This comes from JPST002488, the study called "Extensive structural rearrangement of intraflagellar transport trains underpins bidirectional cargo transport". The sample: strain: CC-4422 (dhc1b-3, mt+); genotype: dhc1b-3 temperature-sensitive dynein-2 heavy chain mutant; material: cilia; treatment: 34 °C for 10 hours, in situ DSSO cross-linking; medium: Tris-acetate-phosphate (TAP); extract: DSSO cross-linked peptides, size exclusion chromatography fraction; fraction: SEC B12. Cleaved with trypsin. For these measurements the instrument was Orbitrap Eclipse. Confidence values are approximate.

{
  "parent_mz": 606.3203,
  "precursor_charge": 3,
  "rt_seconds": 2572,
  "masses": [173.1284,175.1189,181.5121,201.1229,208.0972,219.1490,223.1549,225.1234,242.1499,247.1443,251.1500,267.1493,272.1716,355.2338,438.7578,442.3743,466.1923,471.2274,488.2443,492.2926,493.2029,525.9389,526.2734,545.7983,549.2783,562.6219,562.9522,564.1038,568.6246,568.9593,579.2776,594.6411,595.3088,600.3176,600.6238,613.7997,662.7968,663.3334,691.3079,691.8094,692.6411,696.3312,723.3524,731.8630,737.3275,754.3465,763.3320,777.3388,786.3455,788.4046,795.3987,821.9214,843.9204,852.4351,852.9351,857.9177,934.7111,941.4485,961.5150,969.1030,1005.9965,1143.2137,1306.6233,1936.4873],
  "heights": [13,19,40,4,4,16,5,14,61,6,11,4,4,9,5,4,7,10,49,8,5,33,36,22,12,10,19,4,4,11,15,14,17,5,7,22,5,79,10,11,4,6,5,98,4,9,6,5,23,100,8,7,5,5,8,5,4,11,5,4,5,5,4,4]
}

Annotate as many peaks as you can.
mz,ion
175.1189,y1+
223.1549,internal LH-CO
225.1234,b2-NH3+
242.1499,b2+
251.1500,internal LH
355.2338,b3+
438.7578,b7++
471.2274,y7++
488.2443,y11+++
492.2926,b4+
525.9389,y12+++
526.2734,y12+++ M+1
549.2783,y8++
568.6246,y13+++
600.3176,precursor-H2O+++
613.7997,y9++
663.3334,y10++
723.3524,y11-NH3++
731.8630,y11++
788.4046,y12++
821.9214,b13++
843.9204,y13-NH3++
852.4351,y13++
852.9351,y13++ M+1
941.4485,y7+

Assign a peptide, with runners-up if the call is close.
LQLHVERPPWEQER
ID confidence: 99%
Not ruled out: n/a